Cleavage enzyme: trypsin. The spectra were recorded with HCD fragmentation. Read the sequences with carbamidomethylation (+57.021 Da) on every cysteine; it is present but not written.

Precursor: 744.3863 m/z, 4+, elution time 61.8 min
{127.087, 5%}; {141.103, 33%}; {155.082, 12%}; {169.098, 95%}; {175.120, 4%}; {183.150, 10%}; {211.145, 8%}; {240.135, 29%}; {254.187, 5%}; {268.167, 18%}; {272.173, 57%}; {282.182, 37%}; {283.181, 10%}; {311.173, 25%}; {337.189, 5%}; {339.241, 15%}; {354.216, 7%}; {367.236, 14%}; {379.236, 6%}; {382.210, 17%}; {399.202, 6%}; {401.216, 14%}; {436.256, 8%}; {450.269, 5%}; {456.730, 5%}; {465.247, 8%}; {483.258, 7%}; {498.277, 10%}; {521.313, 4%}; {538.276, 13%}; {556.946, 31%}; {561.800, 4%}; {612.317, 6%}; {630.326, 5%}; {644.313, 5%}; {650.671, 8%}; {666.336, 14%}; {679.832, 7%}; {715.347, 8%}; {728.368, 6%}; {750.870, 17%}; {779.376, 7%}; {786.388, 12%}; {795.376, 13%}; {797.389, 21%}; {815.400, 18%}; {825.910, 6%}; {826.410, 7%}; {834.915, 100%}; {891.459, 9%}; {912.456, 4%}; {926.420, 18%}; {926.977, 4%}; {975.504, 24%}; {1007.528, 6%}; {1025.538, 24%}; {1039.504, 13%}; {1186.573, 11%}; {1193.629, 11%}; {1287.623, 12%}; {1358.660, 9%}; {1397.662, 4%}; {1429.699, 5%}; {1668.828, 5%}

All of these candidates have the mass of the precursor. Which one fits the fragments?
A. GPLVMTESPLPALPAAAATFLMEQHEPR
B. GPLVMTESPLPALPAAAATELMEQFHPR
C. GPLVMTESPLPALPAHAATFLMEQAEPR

A: GPLVMTESPLPALPAAAATFLMEQHEPR. b and y ions with a match: 33 for A, 28 for B and 22 for C.

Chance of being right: 98%
Peak assignments: 127.087 -> a2, 141.103 -> int. PA-CO, 155.082 -> b2, 169.098 -> int. PA, 175.120 -> y1, 183.150 -> int. PL-CO, 211.145 -> int. PL, 240.135 -> int. PAA, 268.167 -> b3, 272.173 -> y2, 282.182 -> int. LPA, 311.173 -> int. PAAA, 339.241 -> a4, 367.236 -> b4, 379.236 -> int. PLPA, 382.210 -> int. PAAAA, 401.216 -> y3, 483.258 -> int. PAAAAT, 498.277 -> b5, 521.313 -> int. PALPAA, 538.276 -> y4, 556.946 -> y15³⁺, 644.313 -> y10²⁺, 650.671 -> y18³⁺, 666.336 -> y5, 679.832 -> y11²⁺, 715.347 -> y12²⁺, 728.368 -> b7, 750.870 -> y13²⁺, 786.388 -> y14²⁺, 795.376 -> y6, 797.389 -> b8-H2O, 815.400 -> b8, 825.910 -> y15-H2O²⁺, 826.410 -> y15-H2O²⁺ M+1, 834.915 -> y15²⁺, 891.459 -> y16²⁺, 912.456 -> b9, 926.420 -> y7, 926.977 -> y17²⁺, 975.504 -> y18²⁺, 1007.528 -> b10-H2O, 1025.538 -> b10, 1039.504 -> y8, 1186.573 -> y9, 1193.629 -> b12, 1287.623 -> y10, 1358.660 -> y11, 1429.699 -> y12, 1668.828 -> y15